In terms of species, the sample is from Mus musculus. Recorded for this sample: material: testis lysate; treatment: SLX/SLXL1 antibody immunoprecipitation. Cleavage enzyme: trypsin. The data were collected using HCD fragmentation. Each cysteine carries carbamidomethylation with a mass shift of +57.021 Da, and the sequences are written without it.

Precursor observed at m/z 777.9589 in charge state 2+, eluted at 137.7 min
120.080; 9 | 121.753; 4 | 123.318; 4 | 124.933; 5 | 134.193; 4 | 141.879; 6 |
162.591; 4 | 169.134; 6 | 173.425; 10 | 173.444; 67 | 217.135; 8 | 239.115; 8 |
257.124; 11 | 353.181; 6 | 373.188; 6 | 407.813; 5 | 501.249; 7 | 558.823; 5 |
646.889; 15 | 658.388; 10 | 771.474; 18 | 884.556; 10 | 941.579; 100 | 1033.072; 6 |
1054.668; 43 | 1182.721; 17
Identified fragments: {"y5+": 658.39, "y6+": 771.47, "y7+": 884.56, "y8+": 941.58, "y9+": 1054.67, "y10+": 1182.72, "b3+": 373.19, "b4+": 501.25, "y11-H2O++": 646.89, "a2+": 217.14, "int(QQ)": 257.12}
ID: LMQQIGLLEQIIR (0.99)
PTMs: none | Elemental formula: C69H123N19O19S | Calculated monoisotopic mass: 1553.8963 Da | Mass error: +4.4 ppm | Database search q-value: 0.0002 | Protein: Coiled-coil domain-containing protein 30 (Ccdc30, Q8BVF4) | Location: 547-559 | Organism: Mus musculus | Precursor neutral mass: 1553.903 Da